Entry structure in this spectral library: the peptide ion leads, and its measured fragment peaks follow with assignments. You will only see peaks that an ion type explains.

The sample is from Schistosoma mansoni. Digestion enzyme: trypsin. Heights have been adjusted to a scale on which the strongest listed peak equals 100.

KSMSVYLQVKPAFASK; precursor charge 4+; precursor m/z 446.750
129.102 62 y1-18
130.086 9 y1-17
136.076 100 imm(Y)
141.102 3 internal-PA-28
147.113 12 y1
169.097 7 internal-PA
216.134 7 b2
234.145 14 y2
242.150 16 internal-LQ
249.160 17 internal-YL-28
277.155 4 internal-YL
305.182 9 y3
316.166 10 internal-PAF
387.203 8 internal-PAFA
405.214 5 b7^2
416.196 19 b4-18
434.206 9 b4
452.251 9 y4
505.279 7 y5-18
515.262 17 b5-18
523.289 5 y5
533.275 31 b5
602.331 6 y6-18
620.340 65 y6
696.337 16 b6
748.436 23 y7
847.499 16 y8
957.552 18 y9-18
958.539 8 y9-17
1088.648 6 y10
Chance of being right: 0.99

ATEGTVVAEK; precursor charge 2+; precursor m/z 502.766
72.081 28 imm(V)
74.061 25 imm(T)
84.045 13 imm(E-18)
84.081 23 imm(K-17)
102.055 35 imm(E)
129.102 24 y1-18
130.086 13 y1-17
145.097 68 a2
147.113 25 y1
155.082 37 b2-18
173.092 40 b2
203.102 18 internal-TE-28
213.087 8 internal-TE-18
231.097 11 internal-TE
258.146 15 y2-18
276.155 12 y2
284.123 4 b3-18
329.182 3 y3-18
347.192 49 y3
357.212 3 internal-GTVV
446.260 42 y4
545.330 13 y5
646.377 15 y6
685.389 15 y7-18
703.399 100 y7
814.428 17 y8-18
832.440 59 y8
Chance of being right: 0.99

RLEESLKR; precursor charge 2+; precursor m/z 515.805
84.082 9 imm(K-17)
86.097 8 imm(L/I)
112.087 5 imm(R-17)
157.109 6 y1-18
158.093 2 y1-17
175.119 46 y1
286.187 1 y2-17
399.235 2 b3
503.331 5 y4
511.252 2 b4-17
528.280 6 b4
598.281 1 b5-17
615.309 3 b5
632.372 4 y5
700.400 6 a6
728.395 10 b6
761.417 7 y6
839.460 13 b7-17
856.489 46 b7
874.499 10 y7
1030.600 100 p
Chance of being right: 0.99

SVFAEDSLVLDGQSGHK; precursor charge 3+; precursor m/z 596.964
129.102 6 y1-18
130.086 2 y1-17
147.113 3 y1
159.113 100 a2
173.129 2 internal-SL-28
183.113 3 internal-SL-18
187.108 20 b2
191.118 19 internal-FA-28
201.124 6 internal-SL
219.113 15 internal-FA
245.078 2 internal-ED
284.171 7 y2
298.140 7 internal-DSL-18
314.098 7 internal-EDS-18
316.115 4 internal-AED
316.151 5 internal-DSL
332.109 4 internal-EDS
334.176 4 b3
341.193 5 y3
415.220 4 internal-DSLV
428.224 9 y4
463.184 6 internal-FAED
595.293 4 y6-18
613.305 38 y6
710.321 4 y7-18
728.331 41 y7
823.406 11 y8-18
841.416 79 y8
922.475 9 y9-18
940.485 56 y9
1053.568 14 y10
1140.600 11 y11
1255.625 10 y12
1384.671 2 y13
Chance of being right: 0.99